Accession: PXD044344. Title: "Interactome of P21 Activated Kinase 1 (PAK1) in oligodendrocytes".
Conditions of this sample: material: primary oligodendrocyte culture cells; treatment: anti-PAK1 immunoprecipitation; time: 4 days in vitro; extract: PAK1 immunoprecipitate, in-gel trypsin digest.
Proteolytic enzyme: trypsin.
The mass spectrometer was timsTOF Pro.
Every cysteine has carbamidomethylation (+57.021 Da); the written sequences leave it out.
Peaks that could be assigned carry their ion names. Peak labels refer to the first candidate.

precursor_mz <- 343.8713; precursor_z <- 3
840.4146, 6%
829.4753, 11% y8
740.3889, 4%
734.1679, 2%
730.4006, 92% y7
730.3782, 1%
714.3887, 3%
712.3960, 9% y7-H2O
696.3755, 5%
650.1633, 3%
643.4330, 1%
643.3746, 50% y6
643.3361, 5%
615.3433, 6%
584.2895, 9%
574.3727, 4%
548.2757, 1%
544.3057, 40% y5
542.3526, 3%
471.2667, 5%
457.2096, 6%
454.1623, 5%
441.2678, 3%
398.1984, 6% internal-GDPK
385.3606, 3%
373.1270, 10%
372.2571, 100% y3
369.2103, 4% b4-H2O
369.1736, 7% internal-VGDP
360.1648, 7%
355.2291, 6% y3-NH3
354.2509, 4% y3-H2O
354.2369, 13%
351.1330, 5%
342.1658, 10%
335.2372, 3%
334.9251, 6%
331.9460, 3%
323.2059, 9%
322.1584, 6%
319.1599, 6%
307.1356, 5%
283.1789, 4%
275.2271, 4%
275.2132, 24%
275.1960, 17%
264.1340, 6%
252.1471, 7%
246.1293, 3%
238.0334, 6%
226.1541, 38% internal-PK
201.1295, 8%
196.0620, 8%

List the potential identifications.
SIVSVGDPKK
P(correct): 90%

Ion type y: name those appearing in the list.
y3, y5, y6, y7 and y8.

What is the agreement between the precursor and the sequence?
Against the calculated m/z of 343.8695, the error is +5.3 ppm.

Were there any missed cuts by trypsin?
Uncut after K9; total 1.